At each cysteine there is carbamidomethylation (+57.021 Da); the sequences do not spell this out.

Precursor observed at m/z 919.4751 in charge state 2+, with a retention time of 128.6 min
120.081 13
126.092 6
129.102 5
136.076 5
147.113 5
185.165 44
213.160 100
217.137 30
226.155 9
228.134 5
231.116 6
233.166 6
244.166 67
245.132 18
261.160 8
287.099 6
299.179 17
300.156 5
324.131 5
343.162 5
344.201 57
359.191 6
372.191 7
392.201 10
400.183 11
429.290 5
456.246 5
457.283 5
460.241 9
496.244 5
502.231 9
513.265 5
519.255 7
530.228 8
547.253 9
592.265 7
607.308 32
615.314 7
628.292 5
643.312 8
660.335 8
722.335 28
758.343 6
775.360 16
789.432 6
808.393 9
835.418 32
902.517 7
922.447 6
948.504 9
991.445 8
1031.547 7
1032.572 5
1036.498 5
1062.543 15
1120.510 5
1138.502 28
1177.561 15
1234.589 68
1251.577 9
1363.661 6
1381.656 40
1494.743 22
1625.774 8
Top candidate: LVMLFGDNLLDFTDPK
Confidence: 0.99
Close rivals: -
Mods: none | Theoretical neutral mass: 1836.9332 Da | Mass error: +1.3 ppm | Backbone bonds with an ion: 14 of 15 | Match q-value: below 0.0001 | Observed mass: 1836.936 Da | Stretches of unproven order: L1-V2
Explained peaks:
b2 213.160
y11 1234.589
y2 244.166
b3 344.201
a2 185.165
y12 1381.656
y5 607.308
y7 835.418
ML-CO internal 217.137
y6 722.335
y13 1494.743
ML internal 245.132
y10 1177.561
y9 1062.543
immonium F 120.081
GDNL internal 400.183
MLF internal 392.201
y2-H2O 226.155
y8 948.504
y4 460.241
y14 1625.774
LF internal 261.160
VM internal 231.116
GDN internal 287.099
LF-CO internal 233.166
y3 359.191
y12-H2O 1363.661
b4 457.283
y1-H2O 129.102
NL internal 228.134
y1 147.113
a4 429.290
DNLL internal 456.246
DNL internal 343.162

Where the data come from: Sample species: Staphylococcus aureus. 100 µg protein reduced (DTT), alkylated (iodoacetamide), trypsin digested, C18 cleaned; 500 ng on 50 cm PepMap C18 nanoLC, 155 min gradient; Orbitrap Fusion Lumos DDA, HCD, MS1 120k, MS2 30k. Protease used: trypsin. Instrument = Orbitrap Fusion Lumos.